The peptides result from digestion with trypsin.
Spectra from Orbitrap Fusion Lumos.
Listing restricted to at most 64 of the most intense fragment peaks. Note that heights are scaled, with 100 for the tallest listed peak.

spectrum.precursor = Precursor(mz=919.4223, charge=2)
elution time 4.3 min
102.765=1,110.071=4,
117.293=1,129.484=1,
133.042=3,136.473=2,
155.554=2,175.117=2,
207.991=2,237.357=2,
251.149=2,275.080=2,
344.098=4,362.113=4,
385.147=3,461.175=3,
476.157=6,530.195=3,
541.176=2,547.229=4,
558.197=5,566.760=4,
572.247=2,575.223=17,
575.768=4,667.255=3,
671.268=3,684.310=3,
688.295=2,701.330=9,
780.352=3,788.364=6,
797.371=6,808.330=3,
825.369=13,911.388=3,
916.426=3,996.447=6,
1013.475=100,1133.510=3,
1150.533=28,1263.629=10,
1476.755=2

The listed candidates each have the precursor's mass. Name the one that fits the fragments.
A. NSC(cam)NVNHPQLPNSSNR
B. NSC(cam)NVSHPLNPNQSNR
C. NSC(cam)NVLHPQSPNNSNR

The answer is C, NSC(cam)NVLHPQSPNNSNR.

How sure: secure, 99%
Fragment assignments: 110.071 is imm(H) | 133.042 is imm(C(cam)) | 175.117 is y1 | 251.149 is int LH | 275.080 is int C(cam)N | 344.098 is b3-H2O | 362.113 is b3 | 476.157 is b4 | 547.229 is a5 | 558.197 is b5-NH3 | 566.760 is y10-H2O++ | 575.223 is b5 | 575.768 is y10++ | 684.310 is y6-NH3 | 688.295 is b6 | 701.330 is y6 | 788.364 is y7 | 797.371 is a7 | 808.330 is b7-NH3 | 825.369 is b7 | 916.426 is y8 | 996.447 is y9-NH3 | 1013.475 is y9 | 1133.510 is y10-NH3 | 1150.533 is y10 | 1263.629 is y11 | 1476.755 is y13